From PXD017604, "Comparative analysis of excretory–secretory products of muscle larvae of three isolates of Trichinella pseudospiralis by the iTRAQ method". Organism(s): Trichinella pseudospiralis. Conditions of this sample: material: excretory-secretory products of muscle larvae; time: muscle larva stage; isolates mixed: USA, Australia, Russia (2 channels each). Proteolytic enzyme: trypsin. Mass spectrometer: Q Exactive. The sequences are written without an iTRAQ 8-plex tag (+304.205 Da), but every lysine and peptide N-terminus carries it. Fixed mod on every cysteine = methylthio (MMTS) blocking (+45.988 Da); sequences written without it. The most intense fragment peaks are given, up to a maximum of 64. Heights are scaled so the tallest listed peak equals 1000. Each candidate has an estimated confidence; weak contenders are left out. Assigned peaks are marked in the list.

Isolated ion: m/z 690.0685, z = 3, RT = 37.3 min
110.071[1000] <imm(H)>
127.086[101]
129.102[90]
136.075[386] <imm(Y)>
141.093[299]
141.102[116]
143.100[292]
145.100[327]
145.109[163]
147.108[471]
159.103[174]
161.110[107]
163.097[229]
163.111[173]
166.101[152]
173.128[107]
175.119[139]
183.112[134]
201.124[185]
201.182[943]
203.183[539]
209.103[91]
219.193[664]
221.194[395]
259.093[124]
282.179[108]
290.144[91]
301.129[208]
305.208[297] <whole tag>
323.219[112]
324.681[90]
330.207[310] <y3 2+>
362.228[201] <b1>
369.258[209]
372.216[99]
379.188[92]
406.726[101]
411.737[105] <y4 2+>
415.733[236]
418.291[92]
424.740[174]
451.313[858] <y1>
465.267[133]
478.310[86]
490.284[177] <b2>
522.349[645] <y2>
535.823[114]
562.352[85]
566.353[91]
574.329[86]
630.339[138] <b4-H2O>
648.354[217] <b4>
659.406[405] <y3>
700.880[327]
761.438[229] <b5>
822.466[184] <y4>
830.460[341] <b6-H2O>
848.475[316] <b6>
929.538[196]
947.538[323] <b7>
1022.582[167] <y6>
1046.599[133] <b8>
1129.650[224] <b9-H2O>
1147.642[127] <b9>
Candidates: {"GQGTLSVVTVYHAK": "firm, 99%"}
Formula: C79[13C]14H154N24[15N]2O26
Theoretical neutral mass: 2067.1938 Da
Bond coverage: 12 of 13
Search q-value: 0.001
Taxon: Bos taurus
Order not fixed by the main ion series: G3-T4